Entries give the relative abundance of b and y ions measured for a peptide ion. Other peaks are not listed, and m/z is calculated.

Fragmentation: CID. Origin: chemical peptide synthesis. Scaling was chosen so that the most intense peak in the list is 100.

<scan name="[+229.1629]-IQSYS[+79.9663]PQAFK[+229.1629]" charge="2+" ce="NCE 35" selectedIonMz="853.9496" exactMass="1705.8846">
<mz>343.254 376.276 471.313 523.344 558.345 575.281 594.381 618.797 682.826 721.408 722.440 819.493 888.407 986.491 1113.518 1149.554 1184.555 1236.586 1331.623</mz>
<int>8 14 10 11 6 1 10 2 2 12 5 100 7 4 5 2 5 4 5</int>
<assignment>"b1" "y1" "b2" "y2" "b3" "y7^2" "y3" "y8^2" "y9^2" "b4" "y4" "y5" "b5" "y6" "b7" "y7" "b8" "y8" "b9"</assignment>
</scan>

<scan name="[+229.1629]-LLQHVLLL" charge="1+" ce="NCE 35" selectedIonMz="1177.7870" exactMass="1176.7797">
<mz>343.254 456.338 584.397 721.456 722.456 820.524 835.540 933.608 1046.692</mz>
<int>1 5 16 34 2 59 2 71 100</int>
<assignment>"b1" "b2" "b3" "b4" "y6" "b5" "y7" "b6" "b7"</assignment>
</scan>

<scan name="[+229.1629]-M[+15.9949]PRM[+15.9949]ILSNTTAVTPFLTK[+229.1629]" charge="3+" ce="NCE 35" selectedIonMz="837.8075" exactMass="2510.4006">
<mz>376.276 377.206 417.768 468.292 477.323 590.407 653.346 703.870 737.476 739.389 788.923 811.472 868.014 935.576 961.508 1018.049 1034.645 1068.108 1068.573 1105.682 1206.729 1576.839 1677.886</mz>
<int>40 7 20 13 53 47 13 33 27 100 93 20 7 80 20 27 40 7 20 13 7 7 7</int>
<assignment>"y1" "b1" "y5^2" "y6^2" "y2" "y3" "b9^2" "b10^2" "y4" "b11^2" "b12^2" "y13^2" "y14^2" "y6" "b15^2" "b16^2" "y7" "y17^2" "b17^2" "y8" "y9" "b12" "b13"</assignment>
</scan>

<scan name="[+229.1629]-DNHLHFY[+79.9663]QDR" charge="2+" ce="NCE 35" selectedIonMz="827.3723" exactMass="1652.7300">
<mz>290.146 345.197 404.655 418.204 423.725 459.240 473.184 497.259 596.299 598.256 618.774 655.277 661.234 682.803 709.383 740.316 808.303 846.442 945.361 993.510 1058.446 1195.504 1236.540 1309.547 1364.599 1479.626</mz>
<int>8 96 4 41 6 47 20 10 46 12 15 38 45 31 87 54 51 54 100 42 47 43 10 94 11 85</int>
<assignment>"y2" "b1" "y5^2" "y3" "b5^2" "b2" "y6^2" "b6^2" "b3" "y8^2" "b7^2" "y9^2" "y4" "b8^2" "b4" "b9^2" "y5" "b5" "y6" "b6" "y7" "y8" "b7" "y9" "b8" "b9"</assignment>
</scan>

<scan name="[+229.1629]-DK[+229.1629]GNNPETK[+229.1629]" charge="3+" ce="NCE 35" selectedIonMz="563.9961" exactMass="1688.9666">
<mz>239.165 303.687 345.197 351.731 376.276 380.242 409.234 437.263 466.256 477.323 494.767 542.811 606.366 607.333 657.856 673.396 702.455 703.419 759.477 817.462 873.519 987.562 988.526 1084.615</mz>
<int>1 4 15 10 18 8 4 20 3 42 100 75 14 27 13 35 8 45 18 6 6 7 4 1</int>
<assignment>"y2^2" "y3^2" "b1" "b2^2" "y1" "b3^2" "y5^2" "b4^2" "y6^2" "y2" "y7^2" "b6^2" "y3" "b7^2" "b8^2" "y8^2" "b2" "y4" "b3" "y5" "b4" "b5" "y7" "b6"</assignment>
</scan>

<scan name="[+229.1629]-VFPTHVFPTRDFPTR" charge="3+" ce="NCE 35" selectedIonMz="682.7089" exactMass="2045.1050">
<mz>329.239 373.219 396.212 406.237 446.735 455.771 476.307 495.262 520.288 529.305 568.796 573.360 618.330 628.355 635.315 674.407 706.406 737.383 763.919 785.910 791.416 811.466 837.454 859.444 885.980 892.464 910.535 936.504 989.516 1057.603 1136.585 1372.712</mz>
<int>7 2 1 13 1 8 8 2 55 3 3 3 4 1 3 8 3 1 100 7 1 3 6 18 1 1 7 11 2 3 1 1</int>
<assignment>"b1" "y3" "y6^2" "b5^2" "y7^2" "b6^2" "b2" "y8^2" "y4" "b7^2" "y9^2" "b3" "y10^2" "b9^2" "y5" "b4" "b10^2" "y12^2" "b11^2" "y13^2" "y6" "b5" "b12^2" "y14^2" "b13^2" "y7" "b6" "b14^2" "y8" "b7" "y9" "y11"</assignment>
</scan>

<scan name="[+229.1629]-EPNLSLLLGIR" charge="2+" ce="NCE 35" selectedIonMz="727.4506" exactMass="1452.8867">
<mz>286.200 288.203 345.224 359.213 386.258 442.800 456.266 458.309 499.821 548.348 570.308 571.393 683.393 684.477 770.425 771.509 883.509 884.593 996.593 998.636 1095.688 1109.677 1166.698 1279.782</mz>
<int>1 1 5 100 3 8 2 6 8 1 12 14 20 24 31 20 16 30 11 14 61 8 5 2</int>
<assignment>"y5^2" "y2" "y3" "b1" "y7^2" "y8^2" "b2" "y4" "y9^2" "y10^2" "b3" "y5" "b4" "y6" "b5" "y7" "b6" "y8" "b7" "y9" "y10" "b8" "b9" "b10"</assignment>
</scan>

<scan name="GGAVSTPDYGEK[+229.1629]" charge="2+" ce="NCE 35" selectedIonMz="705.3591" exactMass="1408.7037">
<mz>285.156 372.188 376.276 469.245 473.235 505.318 519.769 562.340 563.285 570.288 612.819 648.338 685.315 725.403 840.430 848.378 905.400 937.483 1034.443 1038.531 1125.562</mz>
<int>5 2 8 8 11 3 7 14 6 2 6 4 3 6 3 4 2 100 2 11 16</int>
<assignment>"b4" "b5" "y1" "y6^2" "b6" "y2" "y7^2" "y3" "y8^2" "b7" "y9^2" "y10^2" "b8" "y4" "y5" "b9" "b10" "y6" "b11" "y7" "y8"</assignment>
</scan>

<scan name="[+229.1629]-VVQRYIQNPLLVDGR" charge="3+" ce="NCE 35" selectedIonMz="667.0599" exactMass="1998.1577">
<mz>232.140 329.239 356.737 428.307 438.269 446.236 494.811 556.366 559.320 615.861 672.404 712.467 720.930 722.407 769.457 777.472 786.436 827.006 835.970 875.530 883.500 884.520 913.030 988.614 1011.558 1116.673 1230.716 1440.852</mz>
<int>28 3 2 3 2 1 1 2 8 22 4 2 22 2 9 15 2 13 9 4 6 100 5 2 2 2 4 1</int>
<assignment>"y2" "b1" "b4^2" "b2" "b5^2" "y4" "b6^2" "b3" "y5" "b8^2" "y6" "b4" "b10^2" "y12^2" "y7" "b11^2" "y13^2" "b12^2" "y14^2" "b5" "y8" "b13^2" "b14^2" "b6" "y9" "b7" "b8" "b10"</assignment>
</scan>

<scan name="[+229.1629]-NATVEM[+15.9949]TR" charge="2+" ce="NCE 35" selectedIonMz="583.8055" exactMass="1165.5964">
<mz>516.298 552.245 615.366 744.409</mz>
<int>1 100 1 4</int>
<assignment>"b3" "y4" "b4" "b5"</assignment>
</scan>